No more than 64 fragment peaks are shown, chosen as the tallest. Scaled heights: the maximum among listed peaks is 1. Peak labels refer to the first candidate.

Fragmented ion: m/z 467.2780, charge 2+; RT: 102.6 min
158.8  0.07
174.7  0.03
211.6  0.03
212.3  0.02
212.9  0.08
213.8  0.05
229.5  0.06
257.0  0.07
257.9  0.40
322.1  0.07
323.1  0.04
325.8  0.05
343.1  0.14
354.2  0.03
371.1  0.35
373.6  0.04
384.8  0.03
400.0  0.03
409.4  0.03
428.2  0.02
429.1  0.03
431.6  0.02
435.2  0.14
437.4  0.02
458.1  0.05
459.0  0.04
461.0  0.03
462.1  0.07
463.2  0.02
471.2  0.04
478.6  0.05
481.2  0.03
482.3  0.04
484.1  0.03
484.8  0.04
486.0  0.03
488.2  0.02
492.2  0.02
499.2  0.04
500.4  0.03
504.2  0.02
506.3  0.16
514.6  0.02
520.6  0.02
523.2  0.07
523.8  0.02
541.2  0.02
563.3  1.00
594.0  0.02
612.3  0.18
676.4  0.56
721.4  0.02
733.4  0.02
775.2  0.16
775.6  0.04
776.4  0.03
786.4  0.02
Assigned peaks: 322.1 (y2+ +FR) | 435.2 (y3+ +I) | 506.3 (y4+ +A) | 563.3 (y5+ +G) | 676.4 (y6+ +L) | 775.2 (y7+ +V) | 257.9 (b3+ +TGV) | 371.1 (b4+ +L) | 428.2 (b5+ +G) | 499.2 (b6+ +A) | 612.3 (b7+ +I) | 488.2 (y4-H2O+) | 481.2 (b6-H2O+) | 343.1 (a4+) | 471.2 (a6+)
Assignment: TGVLGAIFR (prob. 99%)
Modifications: none; Chemical formula: C43H72N12O11; Monoisotopic mass: 932.5444 Da; Precursor error: -3.1 ppm; Matched intensity: 69%; Backbone bonds with an ion: 6 of 8; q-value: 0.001; Protein: LivG: High-affinity branched-chain amino acid transport ATP-binding protein (livG, K0NCK0); Residues: 114-122; Species: Desulfobacula toluolica; Measured neutral mass: 932.541 Da; Order not shown by the fragments: T1-G2, F8-R9

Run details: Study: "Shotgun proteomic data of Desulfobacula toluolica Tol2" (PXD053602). The biological source of the sample is Desulfobacula toluolica Tol2. Conditions of this sample: strain: Tol2; material: cells. The digestion used trypsin. The instrument used was Bruker Daltonics amaZon series. Fragment m/z values are accurate only to about 0.5.